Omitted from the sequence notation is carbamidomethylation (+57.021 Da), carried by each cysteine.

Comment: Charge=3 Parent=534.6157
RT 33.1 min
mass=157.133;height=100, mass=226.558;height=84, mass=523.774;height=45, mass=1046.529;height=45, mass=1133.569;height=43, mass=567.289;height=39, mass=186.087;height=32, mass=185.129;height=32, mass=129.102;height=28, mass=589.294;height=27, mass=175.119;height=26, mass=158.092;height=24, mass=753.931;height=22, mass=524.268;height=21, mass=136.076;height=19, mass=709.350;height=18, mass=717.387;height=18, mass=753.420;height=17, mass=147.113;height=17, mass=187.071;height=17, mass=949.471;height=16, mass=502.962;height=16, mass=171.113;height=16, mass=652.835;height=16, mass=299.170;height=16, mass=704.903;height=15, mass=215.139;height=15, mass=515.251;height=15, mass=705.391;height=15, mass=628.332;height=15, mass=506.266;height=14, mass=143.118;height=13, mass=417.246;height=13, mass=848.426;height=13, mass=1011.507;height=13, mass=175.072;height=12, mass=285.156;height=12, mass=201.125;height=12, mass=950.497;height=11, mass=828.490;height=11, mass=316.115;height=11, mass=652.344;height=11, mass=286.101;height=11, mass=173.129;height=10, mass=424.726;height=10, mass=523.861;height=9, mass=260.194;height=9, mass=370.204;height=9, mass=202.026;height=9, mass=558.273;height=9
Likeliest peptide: ALNAVSPTMKGDIER [high, 99%]
Modifications: none; Monoisotopic mass: 1600.8243 Da; Matched intensity: 57%; Bond coverage: 11 of 14; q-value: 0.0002; Protein: ClpP/crotonase (FOMPIDRAFT_1142360, S8FQA6); Stretches of unproven order: A1-L2, G11-D12, I13-E14
Annotated peaks:
mass=157.133;height=100 <a2>, mass=226.558;height=84 <?>, mass=523.774;height=45 <y9++>, mass=1046.529;height=45 <y9>, mass=1133.569;height=43 <y10>, mass=567.289;height=39 <y10++>, mass=186.087;height=32 <internal NA>, mass=185.129;height=32 <b2>, mass=129.102;height=28 <?>, mass=589.294;height=27 <y5>, mass=175.119;height=26 <y1>, mass=158.092;height=24 <y1-NH3>, mass=753.931;height=22 <?>, mass=524.268;height=21 <?>, mass=136.076;height=19 <?>, mass=709.350;height=18 <y13++>, mass=717.387;height=18 <y6>, mass=753.420;height=17 <?>, mass=147.113;height=17 <?>, mass=187.071;height=17 <?>, mass=949.471;height=16 <y8>, mass=502.962;height=16 <?>, mass=171.113;height=16 <internal AV>, mass=652.835;height=16 <?>, mass=299.170;height=16 <b3>, mass=704.903;height=15 <?>, mass=215.139;height=15 <?>, mass=515.251;height=15 <y4-NH3>, mass=705.391;height=15 <?>, mass=628.332;height=15 <?>, mass=506.266;height=14 <?>, mass=143.118;height=13 <internal AV-CO>, mass=417.246;height=13 <y3>, mass=848.426;height=13 <y7>, mass=1011.507;height=13 <?>, mass=175.072;height=12 <?>, mass=285.156;height=12 <internal NAV>, mass=201.125;height=12 <?>, mass=950.497;height=11 <?>, mass=828.490;height=11 <?>, mass=316.115;height=11 <?>, mass=652.344;height=11 <y12++>, mass=286.101;height=11 <?>, mass=173.129;height=10 <?>, mass=424.726;height=10 <y7++>, mass=523.861;height=9 <?>, mass=260.194;height=9 <?>, mass=370.204;height=9 <b4>, mass=202.026;height=9 <?>, mass=558.273;height=9 <y10-H2O++>

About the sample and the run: The sample comes from Fomitopsis pinicola. Digestion protease: trypsin. Spectra were acquired on Orbitrap Exploris 480.